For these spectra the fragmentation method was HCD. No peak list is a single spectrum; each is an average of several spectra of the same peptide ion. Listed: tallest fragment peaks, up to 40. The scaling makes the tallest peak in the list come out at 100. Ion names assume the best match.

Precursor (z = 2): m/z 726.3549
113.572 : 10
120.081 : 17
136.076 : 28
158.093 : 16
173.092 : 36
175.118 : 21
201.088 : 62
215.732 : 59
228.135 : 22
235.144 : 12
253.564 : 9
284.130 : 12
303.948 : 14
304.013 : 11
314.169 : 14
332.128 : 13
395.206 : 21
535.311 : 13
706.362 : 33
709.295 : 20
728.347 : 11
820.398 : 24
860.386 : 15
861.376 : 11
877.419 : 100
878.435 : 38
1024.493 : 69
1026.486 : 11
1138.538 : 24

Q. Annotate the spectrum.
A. y1 +R at 175.12 | y6 at 706.36 | y7 +N at 820.40 | y8 +G at 877.42 | y9 +F at 1024.49 | y10 +N at 1138.54 | b2 +AE at 201.09 | b3 +L at 314.17 | y1-NH3 at 158.09 | y8-NH3 at 860.39 | a2 at 173.09 | int(LN) at 228.14 | immonium F at 120.08 | y8-NH3 isotope at 861.38 | y8 isotope at 878.44

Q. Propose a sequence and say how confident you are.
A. AELNFGNGNFNVR - 99%

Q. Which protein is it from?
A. Nucleoside-specific channel-forming protein Tsx (tsx, P0A927), residues 268 to 280.